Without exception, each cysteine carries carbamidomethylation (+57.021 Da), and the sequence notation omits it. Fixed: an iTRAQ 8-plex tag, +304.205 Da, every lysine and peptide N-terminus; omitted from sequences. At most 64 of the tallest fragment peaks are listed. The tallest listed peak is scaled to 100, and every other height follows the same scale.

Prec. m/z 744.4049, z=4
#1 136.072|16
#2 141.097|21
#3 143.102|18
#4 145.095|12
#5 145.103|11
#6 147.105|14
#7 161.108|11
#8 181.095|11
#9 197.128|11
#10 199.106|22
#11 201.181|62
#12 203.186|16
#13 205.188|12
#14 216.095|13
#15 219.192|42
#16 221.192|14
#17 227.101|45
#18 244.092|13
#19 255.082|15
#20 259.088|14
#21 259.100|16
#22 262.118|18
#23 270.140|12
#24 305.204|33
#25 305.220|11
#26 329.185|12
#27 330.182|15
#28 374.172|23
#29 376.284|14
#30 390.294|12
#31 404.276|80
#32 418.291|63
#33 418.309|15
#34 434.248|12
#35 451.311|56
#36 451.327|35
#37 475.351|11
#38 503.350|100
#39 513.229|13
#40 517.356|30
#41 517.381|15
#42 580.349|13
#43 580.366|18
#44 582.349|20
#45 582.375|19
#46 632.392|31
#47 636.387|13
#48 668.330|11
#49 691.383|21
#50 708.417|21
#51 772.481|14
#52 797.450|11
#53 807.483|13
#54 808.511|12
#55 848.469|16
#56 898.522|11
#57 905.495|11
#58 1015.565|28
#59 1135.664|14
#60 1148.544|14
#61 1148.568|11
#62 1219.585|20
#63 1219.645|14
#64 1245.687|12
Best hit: VVPTAADGVEPEFISFLTSQMK
ID confidence: fairly confident
Alternative assignments: nothing close
Modifications: only the fixed ones | Chemical formula: C121[13C]14H216N30[15N]2O40S | Precursor mass error: -2.6 ppm | Matched intensity: 27% | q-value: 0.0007 | Observed mass: 2973.590 Da
Peak labels:
#1 136.072|16 (?)
#2 141.097|21 (?)
#3 143.102|18 (?)
#4 145.095|12 (?)
#5 145.103|11 (?)
#6 147.105|14 (?)
#7 161.108|11 (?)
#8 181.095|11 (?)
#9 197.128|11 (?)
#10 199.106|22 (?)
#11 201.181|62 (?)
#12 203.186|16 (?)
#13 205.188|12 (?)
#14 216.095|13 (?)
#15 219.192|42 (?)
#16 221.192|14 (?)
#17 227.101|45 (?)
#18 244.092|13 (internal ADG)
#19 255.082|15 (?)
#20 259.088|14 (?)
#21 259.100|16 (?)
#22 262.118|18 (?)
#23 270.140|12 (?)
#24 305.204|33 (?)
#25 305.220|11 (?)
#26 329.185|12 (?)
#27 330.182|15 (?)
#28 374.172|23 (?)
#29 376.284|14 (a1)
#30 390.294|12 (?)
#31 404.276|80 (b1)
#32 418.291|63 (?)
#33 418.309|15 (?)
#34 434.248|12 (?)
#35 451.311|56 (y1)
#36 451.327|35 (?)
#37 475.351|11 (a2)
#38 503.350|100 (b2)
#39 513.229|13 (internal PTAADG)
#40 517.356|30 (?)
#41 517.381|15 (?)
#42 580.349|13 (?)
#43 580.366|18 (?)
#44 582.349|20 (y2)
#45 582.375|19 (?)
#46 632.392|31 (?)
#47 636.387|13 (?)
#48 668.330|11 (?)
#49 691.383|21 (?)
#50 708.417|21 (?)
#51 772.481|14 (b5)
#52 797.450|11 (y4)
#53 807.483|13 (?)
#54 808.511|12 (?)
#55 848.469|16 (?)
#56 898.522|11 (?)
#57 905.495|11 (?)
#58 1015.565|28 (b8)
#59 1135.664|14 (?)
#60 1148.544|14 (?)
#61 1148.568|11 (?)
#62 1219.585|20 (?)
#63 1219.645|14 (?)
#64 1245.687|12 (y8)

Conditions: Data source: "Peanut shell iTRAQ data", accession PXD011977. The sample originates from Arachis hypogaea. Enzyme: trypsin. What were the spectra measured on? TripleTOF 5600.